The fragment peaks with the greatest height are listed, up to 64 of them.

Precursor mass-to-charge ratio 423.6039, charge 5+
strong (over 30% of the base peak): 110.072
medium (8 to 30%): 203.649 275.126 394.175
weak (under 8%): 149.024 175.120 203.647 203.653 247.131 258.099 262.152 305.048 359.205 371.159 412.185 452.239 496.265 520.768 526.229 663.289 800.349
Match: HHHHNHHHHHNRHPSR - 99%
Modified residues: none | Theoretical neutral mass: 2112.9726 Da | Mass error: +5.0 ppm | Explained intensity: 84% | Bonds covered: 10 of 15 | Source protein: Prickle planar cell polarity protein 3 (PRICKLE3, O43900) | Location: 513-528 | Species: Homo sapiens | Measured neutral mass: 2112.983 Da
Fragment assignments: {"110.072": "immonium H", "175.120": "y1", "247.131": "a2", "262.152": "y2", "275.126": "b2", "359.205": "y3", "394.175": "b3-H2O", "412.185": "b3", "452.239": "y7²⁺", "496.265": "y4", "520.768": "y8²⁺", "526.229": "int HHHN", "663.289": "b5", "800.349": "b6"}

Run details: Sample: Homo sapiens. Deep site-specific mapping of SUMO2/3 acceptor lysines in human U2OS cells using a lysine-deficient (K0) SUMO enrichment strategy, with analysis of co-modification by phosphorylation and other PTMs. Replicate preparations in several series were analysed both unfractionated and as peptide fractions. The sample: strain: U2OS; material: cells; method: Q Exactive HF; fraction: F5. The protein sample was treated with trypsin for digestion. The experiment used HCD for fragmentation.